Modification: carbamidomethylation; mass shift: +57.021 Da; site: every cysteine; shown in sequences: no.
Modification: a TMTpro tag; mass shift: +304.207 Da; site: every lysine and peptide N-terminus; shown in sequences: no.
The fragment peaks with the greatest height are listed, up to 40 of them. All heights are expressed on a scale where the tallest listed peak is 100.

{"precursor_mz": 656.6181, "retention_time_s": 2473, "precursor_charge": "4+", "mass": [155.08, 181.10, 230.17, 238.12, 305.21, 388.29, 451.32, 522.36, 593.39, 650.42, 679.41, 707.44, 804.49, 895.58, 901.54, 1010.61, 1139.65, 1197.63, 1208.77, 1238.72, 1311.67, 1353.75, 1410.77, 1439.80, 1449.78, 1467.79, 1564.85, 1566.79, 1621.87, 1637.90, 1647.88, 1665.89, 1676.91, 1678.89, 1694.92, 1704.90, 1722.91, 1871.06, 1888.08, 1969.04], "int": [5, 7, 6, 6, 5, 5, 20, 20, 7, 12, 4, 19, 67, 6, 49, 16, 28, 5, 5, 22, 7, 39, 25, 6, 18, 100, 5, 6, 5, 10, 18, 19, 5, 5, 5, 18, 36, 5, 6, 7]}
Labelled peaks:
m/z 451.32: y1
m/z 522.36: y2
m/z 593.39: y3
m/z 650.42: y4
m/z 707.44: y5
m/z 804.49: y6
m/z 901.54: y7
m/z 895.58: b3
m/z 1010.61: b4
m/z 1139.65: b5
m/z 1238.72: b6
m/z 1353.75: b7
m/z 1410.77: b8
m/z 1467.79: b9
m/z 1564.85: b10
m/z 1665.89: b11
m/z 1722.91: b12
m/z 1449.78: b9-H2O
m/z 1647.88: b11-H2O
m/z 1704.90: b12-H2O
m/z 1439.80: a9
m/z 1637.90: a11
m/z 1694.92: a12
m/z 155.08: internal GP
m/z 305.21: whole tag
Peptide matches: {"SAKDEVDGGPTGPPGGAAK": "high"}
Modifications: only the fixed ones
Calculated monoisotopic mass: 2622.4435 Da
Precursor error: -0.1 ppm
Explained intensity: 87%
Backbone bonds with an ion: 16 of 18
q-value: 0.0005
From protein: Cell cycle control protein 50A (Tmem30a, Q6AY41)
Position in protein: 6-24
Taxon: Rattus norvegicus
Precursor neutral mass: 2622.443 Da
Specificity: one end was not made by the enzyme

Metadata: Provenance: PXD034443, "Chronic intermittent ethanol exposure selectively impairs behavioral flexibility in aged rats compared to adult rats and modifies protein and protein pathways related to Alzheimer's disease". The analysed material came from Rattus norvegicus. Recorded for this sample: material: hippocampus; time: young adult (8 weeks old at start); tmt mix: ethanol gavage and water gavage rats; fraction: 24. Protein cleavage by trypsin. Instrument of acquisition: Q Exactive HF.